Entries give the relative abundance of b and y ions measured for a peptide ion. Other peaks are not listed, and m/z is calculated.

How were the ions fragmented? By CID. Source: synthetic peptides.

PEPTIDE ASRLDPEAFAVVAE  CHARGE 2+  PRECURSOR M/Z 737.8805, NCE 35
488.271 / 10 = y(5)
494.248 / 8 = b(9) 2+
529.767 / 4 = b(10) 2+
543.289 / 56 = b(5)
579.301 / 21 = b(11) 2+
628.835 / 100 = b(12) 2+
635.340 / 8 = y(6)
658.846 / 4 = y(12) 2+
769.384 / 6 = b(7)
840.421 / 19 = b(8)
932.472 / 17 = y(9)
987.489 / 31 = b(9)
1160.583 / 2 = y(11)
1256.663 / 25 = b(12)

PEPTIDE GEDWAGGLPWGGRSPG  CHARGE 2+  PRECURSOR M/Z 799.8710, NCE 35
302.098 / 2 = b(3)
416.225 / 2 = y(4)
473.247 / 3 = y(5)
488.178 / 2 = b(4)
530.268 / 15 = y(6)
559.215 / 6 = b(5)
616.236 / 2 = b(6)
649.325 / 7 = y(13) 2+
670.313 / 2 = b(13) 2+
673.258 / 3 = b(7)
706.839 / 5 = y(14) 2+
713.829 / 9 = b(14) 2+
716.347 / 4 = y(7)
762.355 / 9 = b(15) 2+
771.360 / 8 = y(15) 2+
786.342 / 31 = b(8)
813.400 / 100 = y(8)
883.394 / 2 = b(9)
926.484 / 5 = y(9)
983.506 / 9 = y(10)
1040.527 / 20 = y(11)
1069.474 / 9 = b(10)
1111.564 / 9 = y(12)
1126.495 / 3 = b(11)
1183.517 / 1 = b(12)
1339.618 / 5 = b(13)
1426.650 / 9 = b(14)

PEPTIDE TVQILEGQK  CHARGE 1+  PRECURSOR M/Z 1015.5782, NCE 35
329.182 / 22 = b(3)
332.193 / 25 = y(3)
442.266 / 34 = b(4)
461.235 / 59 = y(4)
555.350 / 34 = b(5)
574.320 / 100 = y(5)
684.393 / 34 = b(6)
687.404 / 68 = y(6)
741.414 / 20 = b(7)
815.462 / 43 = y(7)
869.473 / 26 = b(8)
914.531 / 8 = y(8)

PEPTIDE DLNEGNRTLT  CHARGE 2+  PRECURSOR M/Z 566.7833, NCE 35
229.118 / 3 = b(2)
233.150 / 3 = y(2)
334.197 / 3 = y(3)
343.161 / 3 = b(3)
400.188 / 3 = b(7) 2+
450.712 / 22 = b(8) 2+
452.728 / 19 = y(8) 2+
472.204 / 22 = b(4)
490.298 / 19 = y(4)
507.254 / 100 = b(9) 2+
509.270 / 8 = y(9) 2+
529.225 / 5 = b(5)
604.341 / 3 = y(5)
643.268 / 5 = b(6)
661.363 / 19 = y(6)
790.405 / 89 = y(7)
799.369 / 14 = b(7)
900.417 / 19 = b(8)
904.448 / 8 = y(8)
1013.501 / 16 = b(9)

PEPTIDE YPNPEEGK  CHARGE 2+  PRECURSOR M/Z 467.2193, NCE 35
147.113 / 2 = y(1)
204.134 / 19 = y(2)
261.123 / 20 = b(2)
280.140 / 6 = y(5) 2+
333.177 / 7 = y(3)
337.161 / 15 = y(6) 2+
375.166 / 10 = b(3)
385.688 / 100 = y(7) 2+
559.272 / 45 = y(5)
601.262 / 7 = b(5)
673.315 / 50 = y(6)
730.304 / 28 = b(6)
770.368 / 22 = y(7)
787.326 / 3 = b(7)

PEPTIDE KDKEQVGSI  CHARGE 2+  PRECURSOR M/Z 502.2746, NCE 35
219.134 / 19 = y(2)
244.129 / 32 = b(2)
251.137 / 2 = b(4) 2+
276.155 / 12 = y(3)
315.166 / 4 = b(5) 2+
364.701 / 12 = b(6) 2+
372.224 / 16 = b(3)
375.224 / 11 = y(4)
380.714 / 5 = y(7) 2+
393.211 / 12 = b(7) 2+
436.727 / 48 = b(8) 2+
438.227 / 12 = y(8) 2+
629.325 / 24 = b(5)
632.325 / 13 = y(6)
728.394 / 58 = b(6)
760.420 / 94 = y(7)
785.415 / 30 = b(7)
872.447 / 14 = b(8)
875.447 / 100 = y(8)